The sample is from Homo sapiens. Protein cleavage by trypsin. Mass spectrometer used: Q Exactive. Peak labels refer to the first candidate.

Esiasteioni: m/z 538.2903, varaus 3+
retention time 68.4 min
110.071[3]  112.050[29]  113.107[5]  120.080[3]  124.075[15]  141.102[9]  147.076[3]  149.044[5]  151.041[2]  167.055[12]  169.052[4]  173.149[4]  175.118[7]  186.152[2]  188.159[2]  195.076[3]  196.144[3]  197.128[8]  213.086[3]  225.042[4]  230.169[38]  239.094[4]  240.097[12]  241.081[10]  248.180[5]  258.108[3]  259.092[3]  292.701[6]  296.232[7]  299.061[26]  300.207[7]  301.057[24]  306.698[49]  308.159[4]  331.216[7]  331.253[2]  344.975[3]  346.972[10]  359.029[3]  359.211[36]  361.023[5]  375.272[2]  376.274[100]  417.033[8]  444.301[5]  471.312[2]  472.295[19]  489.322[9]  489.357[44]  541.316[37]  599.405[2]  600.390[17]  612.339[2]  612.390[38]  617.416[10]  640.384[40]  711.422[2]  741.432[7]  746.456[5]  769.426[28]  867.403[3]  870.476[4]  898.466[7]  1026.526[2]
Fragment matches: 230.169 -> cleaved tag; 240.097 -> int(EQ-H2O); 241.081 -> int(EE-H2O); 258.108 -> int(EQ); 259.092 -> int(EE); 331.216 -> a1; 359.211 -> b1; 376.274 -> y1; 444.301 -> a2; 472.295 -> b2; 489.357 -> y2; 541.316 -> b3-H3PO4; 599.405 -> y3-H2O; 600.390 -> y3-NH3; 617.416 -> y3; 640.384 -> b4-H3PO4; 746.456 -> y4; 769.426 -> b5-H3PO4; 867.403 -> b5; 898.466 -> b6-H3PO4; 1026.526 -> b7-H3PO4
Best hit: (+229.16)-ELS(+79.97)VEEQIK(+229.16) [secure]
PTMs: a TMT 6/10/11-plex tag on the N-terminus, phosphorylation on S3 and a TMT 6/10/11-plex tag on K9; Formula: C62[13C]8H120N13[15N]2O25P; Monoisotopic mass: 1611.8526 Da; Precursor error: -2.2 ppm; Bonds covered: 6 of 8; Species: Homo sapiens; Measured neutral mass: 1611.849 Da